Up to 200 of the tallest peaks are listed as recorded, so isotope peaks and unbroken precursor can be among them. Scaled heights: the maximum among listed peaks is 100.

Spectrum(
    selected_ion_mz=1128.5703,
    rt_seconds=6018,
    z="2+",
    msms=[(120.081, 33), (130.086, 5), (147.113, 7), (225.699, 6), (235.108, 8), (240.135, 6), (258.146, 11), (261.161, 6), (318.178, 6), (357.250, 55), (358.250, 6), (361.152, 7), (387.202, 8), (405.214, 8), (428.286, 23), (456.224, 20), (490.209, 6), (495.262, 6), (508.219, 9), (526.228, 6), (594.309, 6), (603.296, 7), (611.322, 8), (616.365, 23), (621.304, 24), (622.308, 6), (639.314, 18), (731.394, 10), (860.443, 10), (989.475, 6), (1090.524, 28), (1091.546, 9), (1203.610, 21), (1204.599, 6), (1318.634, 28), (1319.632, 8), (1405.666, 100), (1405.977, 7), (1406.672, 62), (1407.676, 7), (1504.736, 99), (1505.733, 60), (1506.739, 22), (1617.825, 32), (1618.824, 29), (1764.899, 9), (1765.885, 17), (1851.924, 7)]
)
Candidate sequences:
  IGSFSFIVSDLTEEDSTAPLK - almost certain
Molecular formula: C101H158N22O36; Theoretical neutral mass: 2255.1209 Da; Precursor mass error: +2.3 ppm; Intensity explained: 88%; Cleavages seen: 16 of 20; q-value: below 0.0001; Species: Solanum lycopersicum; Precursor neutral mass: 2255.126 Da; Residues whose order the peaks leave open: I1-S3, S16-T17, P19-L20
Peak assignments:
147.113	y1
357.250	y3
428.286	y4
616.365	y6
731.394	y7
860.443	y8
989.475	y9
1090.524	y10
1203.610	y11
1318.634	y12
1405.666	y13
1504.736	y14
1617.825	y15
1764.899	y16
1851.924	y17
258.146	b3
405.214	b4
639.314	b6
130.086	y1-NH3
240.135	b3-H2O
387.202	b4-H2O
621.304	b6-H2O
611.322	a6
235.108	internal SF
261.161	internal FI
495.262	internal FSFI
120.081	immonium F
358.250	y3+i
622.308	b6-H2O+i
1319.632	y12+i
1406.672	y13+i
1407.676	y13+2i
1505.733	y14+i
1506.739	y14+2i
1618.824	y15+i

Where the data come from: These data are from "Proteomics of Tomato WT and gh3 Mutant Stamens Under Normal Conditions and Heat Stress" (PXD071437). Taxon: Solanum lycopersicum. Experimental condition: strain: Micro-Tom; material: stamens from 10 mm floral buds. Proteolysis was carried out with trypsin. The peptides were measured on Q Exactive.